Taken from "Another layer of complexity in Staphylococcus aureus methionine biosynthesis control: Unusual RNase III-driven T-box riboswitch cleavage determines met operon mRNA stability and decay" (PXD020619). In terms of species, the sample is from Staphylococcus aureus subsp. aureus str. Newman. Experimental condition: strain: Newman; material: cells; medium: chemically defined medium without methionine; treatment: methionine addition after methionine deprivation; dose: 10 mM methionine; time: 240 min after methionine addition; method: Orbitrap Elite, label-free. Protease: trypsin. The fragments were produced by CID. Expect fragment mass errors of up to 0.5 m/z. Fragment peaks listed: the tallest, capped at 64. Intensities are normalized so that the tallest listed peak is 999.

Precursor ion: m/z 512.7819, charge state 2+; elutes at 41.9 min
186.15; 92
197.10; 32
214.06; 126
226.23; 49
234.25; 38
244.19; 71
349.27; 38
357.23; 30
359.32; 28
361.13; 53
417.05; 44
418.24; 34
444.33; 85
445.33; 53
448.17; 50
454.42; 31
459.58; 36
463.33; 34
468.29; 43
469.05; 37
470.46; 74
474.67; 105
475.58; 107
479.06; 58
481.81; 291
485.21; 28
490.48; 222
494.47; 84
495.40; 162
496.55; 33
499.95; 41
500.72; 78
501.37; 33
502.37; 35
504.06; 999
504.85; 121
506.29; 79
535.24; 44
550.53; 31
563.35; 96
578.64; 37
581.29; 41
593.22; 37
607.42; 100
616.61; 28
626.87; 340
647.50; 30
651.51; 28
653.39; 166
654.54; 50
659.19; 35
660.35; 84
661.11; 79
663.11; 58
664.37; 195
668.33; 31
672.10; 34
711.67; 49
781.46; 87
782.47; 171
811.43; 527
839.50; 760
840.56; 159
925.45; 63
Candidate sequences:
  K(cam)GEFFIAR, low, 50%
  (cam)-KGEFFIAR, low, 40%
The fragments leave the site open.
Taxon: Staphylococcus aureus
Fragment assignments for the first candidate:
- precursor-H2O(2+), 504.06
- y7, 839.50
- y6, 782.47
- y5, 653.39
- y7+i, 840.56
- y4, 506.29
- y5+i, 654.54
- b2-NH3, 226.23
- b4-NH3, 502.37
- b4-H2O, 501.37
- y3, 359.32